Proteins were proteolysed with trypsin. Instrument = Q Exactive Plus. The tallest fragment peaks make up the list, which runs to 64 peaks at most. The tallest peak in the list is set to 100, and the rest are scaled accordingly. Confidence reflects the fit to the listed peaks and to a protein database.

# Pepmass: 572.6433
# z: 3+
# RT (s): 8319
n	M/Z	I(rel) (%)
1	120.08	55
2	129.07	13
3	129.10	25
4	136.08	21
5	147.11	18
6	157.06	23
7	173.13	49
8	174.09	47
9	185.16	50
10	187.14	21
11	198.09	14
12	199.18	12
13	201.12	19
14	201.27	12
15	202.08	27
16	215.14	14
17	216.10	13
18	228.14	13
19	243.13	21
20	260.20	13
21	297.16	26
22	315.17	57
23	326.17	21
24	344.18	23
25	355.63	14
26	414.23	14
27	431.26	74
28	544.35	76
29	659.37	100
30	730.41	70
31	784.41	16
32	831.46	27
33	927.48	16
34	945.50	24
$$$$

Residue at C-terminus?
K, lysine.

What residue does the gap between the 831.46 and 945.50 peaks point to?
A residue mass of 114.04, that of asparagine (N), matches the observed gap of 114.04.

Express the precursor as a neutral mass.
1714.908 Da, found by subtracting 1.00728 from the m/z and multiplying the difference by 3.

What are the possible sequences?
NSILETLNTADLGNLK
Reliability: 99%
Close rivals: -

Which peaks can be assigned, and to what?
129.10  y1-H2O+
147.11  y1+
173.13  SI-CO internal
174.09  a2+
187.14  TL-CO internal
198.09  NT-H2O internal
201.12  SI internal
202.08  b2+
215.14  TL internal
216.10  NT internal
228.14  LN internal
243.13  LE internal
260.20  y2+
297.16  b3-H2O+
315.17  b3+
326.17  LET-H2O internal
344.18  LET internal
414.23  y4-NH3+
431.26  y4+
544.35  y5+
659.37  y6+
730.41  y7+
831.46  y8+
927.48  y9-H2O+
945.50  y9+